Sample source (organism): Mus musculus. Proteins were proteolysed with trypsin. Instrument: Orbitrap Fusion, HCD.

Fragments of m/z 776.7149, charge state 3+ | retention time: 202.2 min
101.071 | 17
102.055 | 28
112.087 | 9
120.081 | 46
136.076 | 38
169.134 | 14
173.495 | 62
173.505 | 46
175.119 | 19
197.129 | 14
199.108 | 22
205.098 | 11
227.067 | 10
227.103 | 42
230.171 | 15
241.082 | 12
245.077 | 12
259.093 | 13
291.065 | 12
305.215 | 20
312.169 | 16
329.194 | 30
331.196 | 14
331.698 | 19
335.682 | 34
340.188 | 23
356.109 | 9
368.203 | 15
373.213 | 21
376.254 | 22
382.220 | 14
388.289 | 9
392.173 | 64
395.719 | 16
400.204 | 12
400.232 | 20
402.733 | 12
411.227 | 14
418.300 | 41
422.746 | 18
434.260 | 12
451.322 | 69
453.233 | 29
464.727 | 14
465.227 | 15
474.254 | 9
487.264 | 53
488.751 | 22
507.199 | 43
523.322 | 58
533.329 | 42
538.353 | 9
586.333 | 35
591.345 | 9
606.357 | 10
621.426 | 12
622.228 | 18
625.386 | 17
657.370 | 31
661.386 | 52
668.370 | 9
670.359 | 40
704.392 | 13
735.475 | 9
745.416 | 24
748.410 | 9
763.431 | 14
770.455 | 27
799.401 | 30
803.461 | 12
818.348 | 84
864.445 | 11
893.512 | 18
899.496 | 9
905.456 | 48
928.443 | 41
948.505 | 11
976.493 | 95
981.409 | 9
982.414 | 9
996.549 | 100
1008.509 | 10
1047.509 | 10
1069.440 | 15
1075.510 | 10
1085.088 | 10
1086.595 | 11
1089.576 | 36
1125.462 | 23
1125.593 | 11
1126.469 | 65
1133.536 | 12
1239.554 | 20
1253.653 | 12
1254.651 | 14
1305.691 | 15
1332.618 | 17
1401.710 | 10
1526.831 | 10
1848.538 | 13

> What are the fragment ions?
imm E (102.055) | imm R-NH3 (112.087) | imm F (120.081) | y1 (175.119) | cleaved tag (305.215) | y3-NH3 (312.169) | y3 (329.194) | int. PEL (340.188) | b1 (376.254) | y4-H2O (382.220) | y4 (400.232) | int. PELA (411.227) | y5 (487.264) | b2 (523.322) | y6 (586.333) | b3-CH4SO (606.357) | y7 (657.370) | b3 (670.359) | y8 (770.455) | b4 (799.401) | b5-CH4SO (864.445) | y9 (899.496) | b5 (928.443) | y10 (996.549) | b6 (1075.510) | y11 (1125.593) | y13 (1253.653) | y13 isotope (1254.651) | b9 (1332.618)

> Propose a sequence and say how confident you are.
1. (tmtpro)-AFM(ox)EEFGAEPELAVSAPGR (prob. 0.90)
Probably co-isolated: (tmtpro)-LDQEDALLGSYPVDDGC(cam)R (3+, m/z 776.38): y3 (392.173) | y4 (507.199) | b2 (533.329) | y5 (622.228) | b3 (661.386) | y7 (818.348) | b5 (905.456) | b6 (976.493) | y8 (981.409) | b7 (1089.576) | y10 (1125.462)